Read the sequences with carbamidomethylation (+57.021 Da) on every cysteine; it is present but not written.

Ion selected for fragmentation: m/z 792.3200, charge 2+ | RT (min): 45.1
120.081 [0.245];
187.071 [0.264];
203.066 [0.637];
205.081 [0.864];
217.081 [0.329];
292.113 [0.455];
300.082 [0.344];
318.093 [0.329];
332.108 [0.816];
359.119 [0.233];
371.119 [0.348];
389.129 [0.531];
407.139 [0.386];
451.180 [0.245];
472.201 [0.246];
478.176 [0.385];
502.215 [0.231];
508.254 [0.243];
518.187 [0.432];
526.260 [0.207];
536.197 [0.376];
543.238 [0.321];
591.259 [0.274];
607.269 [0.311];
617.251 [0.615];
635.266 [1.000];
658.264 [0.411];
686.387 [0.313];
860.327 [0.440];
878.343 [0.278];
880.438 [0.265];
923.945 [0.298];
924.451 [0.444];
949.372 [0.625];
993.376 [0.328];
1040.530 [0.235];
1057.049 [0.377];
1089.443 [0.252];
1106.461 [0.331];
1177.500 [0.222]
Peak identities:
mz,ion
205.08,y2 +DA
292.11,y3 +S
407.14,y4 +D
478.18,y5 +A
591.26,y6 +L
949.37,y9 +NED
217.08,b2 +SE
332.11,b3 +D
536.20,b5 +FG
635.27,b6 +V
878.34,b8 +NE
993.38,b9 +D
1106.46,b10 +L
1177.50,b11 +A
187.07,y2-H2O
389.13,y4-H2O
518.19,b5-H2O
617.25,b6-H2O
1089.44,b10-NH3
607.27,a6
203.07,internal-DS
300.08,internal-DSD-H2O
318.09,internal-DSD
359.12,internal-NED
472.20,internal-NEDL
120.08,immonium F
Leading candidate: SEDFGVNEDLADSDA - 99%
Modified residues: none
Intensity explained: 72%
From protein: Annexin A1 (ANXA1, P04083)
Protein positions: 189-203
Taxon: Homo sapiens
Neutral mass: 1582.625 Da

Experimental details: Sample from Homo sapiens. Fragmented using HCD.